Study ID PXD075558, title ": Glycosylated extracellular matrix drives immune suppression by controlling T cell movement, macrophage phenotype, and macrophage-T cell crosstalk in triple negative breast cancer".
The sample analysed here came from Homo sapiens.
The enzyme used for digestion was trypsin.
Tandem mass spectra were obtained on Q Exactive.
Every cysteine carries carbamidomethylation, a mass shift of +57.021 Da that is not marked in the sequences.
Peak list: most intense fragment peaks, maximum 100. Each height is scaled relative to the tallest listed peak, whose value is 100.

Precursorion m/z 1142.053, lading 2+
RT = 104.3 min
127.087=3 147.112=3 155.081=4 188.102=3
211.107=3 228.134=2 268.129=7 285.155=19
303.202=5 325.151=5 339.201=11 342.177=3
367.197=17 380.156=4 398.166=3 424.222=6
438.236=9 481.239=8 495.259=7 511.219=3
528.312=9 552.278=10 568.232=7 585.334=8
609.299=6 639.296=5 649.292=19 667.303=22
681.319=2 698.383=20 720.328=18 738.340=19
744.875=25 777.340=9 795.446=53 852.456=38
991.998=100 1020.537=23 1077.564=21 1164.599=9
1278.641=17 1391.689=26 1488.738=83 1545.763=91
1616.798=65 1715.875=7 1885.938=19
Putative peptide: GEGGPP[Oxidation]GVAGPP[Oxidation]GGSGPAGPP[Oxidation]GPQGVK, probability 75% or something unlisted, probability 25%
Annotation: {"991.998": "y23++", "1545.763": "y18", "1488.738": "y17", "1616.798": "y19", "852.456": "y9", "1391.689": "y16", "744.875": "y17++", "1020.537": "y11", "667.303": "b8", "1077.564": "y12", "698.383": "y7", "1885.938": "y22", "649.292": "b8-H2O", "285.155": "int. QGV", "738.340": "b9", "720.328": "b9-H2O", "367.197": "int. PP[Oxidation]GV", "1278.641": "y15", "552.278": "int. P[Oxidation]GPQGV", "438.236": "int. PP[Oxidation]GVA", "528.312": "y5", "1164.599": "y13", "585.334": "y6", "1715.875": "y20", "268.129": "int. GPP[Oxidation]", "568.232": "b7", "303.202": "y3", "325.151": "int. GGPP[Oxidation]", "380.156": "b5-H2O", "155.081": "int. GP", "398.166": "b5", "211.107": "int. PP[Oxidation]", "127.087": "int. GP-CO", "147.112": "y1", "228.134": "int. GVA"}